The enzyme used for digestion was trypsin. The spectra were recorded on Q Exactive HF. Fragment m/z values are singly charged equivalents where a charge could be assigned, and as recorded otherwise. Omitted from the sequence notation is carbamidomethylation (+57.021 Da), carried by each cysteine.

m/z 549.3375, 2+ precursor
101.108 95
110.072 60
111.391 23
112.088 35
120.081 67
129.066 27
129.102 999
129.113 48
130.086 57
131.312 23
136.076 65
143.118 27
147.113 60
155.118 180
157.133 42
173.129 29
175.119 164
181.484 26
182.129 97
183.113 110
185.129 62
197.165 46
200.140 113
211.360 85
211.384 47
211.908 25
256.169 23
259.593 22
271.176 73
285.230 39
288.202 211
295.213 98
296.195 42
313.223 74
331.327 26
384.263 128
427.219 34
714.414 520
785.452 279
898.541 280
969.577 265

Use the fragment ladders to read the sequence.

Precursor m/z 549.3375 at 2+ works out to 1096.660 Da neutral mass.

y ions in order from the C-terminus, measured from water plus a proton (19.018):
y1 175.119: +156.101 = R
y2 288.202: +113.083 = L/I
y(n) 714.414: +426.212 = residues left unassigned
y(n) 785.452: +71.038 = A
y(n) 898.541: +113.089 = L/I
y(n) 969.577: +71.036 = A
From the last y ion to the intact peptide (MH+): 128.09 = K

b ions read from the N-terminal end; the starting point is a proton (1.007):
b2 200.140: +199.133 = a gap that fits A + K (order open)
b3 313.223: +113.083 = L/I
b4 384.263: +71.040 = A

That gives KALA(426.212 Da)LR; these steps do not settle the rest. Any L could be I.

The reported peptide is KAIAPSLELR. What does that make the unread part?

The gap of 426.212 is PSLE, calculated 426.211.
The peptide's calculated mass is 1096.660 Da.

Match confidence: very strong
Explained peaks: [(714.414, "y6"), (898.541, "y8"), (785.452, "y7"), (969.577, "y9"), (288.202, "y2"), (175.119, "y1"), (384.263, "b4"), (200.140, "b2"), (183.113, "b2-NH3"), (295.213, "b3-H2O"), (182.129, "b2-H2O"), (101.108, "a1"), (313.223, "b3"), (271.176, "y2-NH3"), (185.129, "internal AI"), (129.113, "imm R"), (296.195, "b3-NH3"), (157.133, "internal AI-CO"), (285.230, "a3"), (112.088, "imm R-NH3"), (427.219, "internal PSLE")]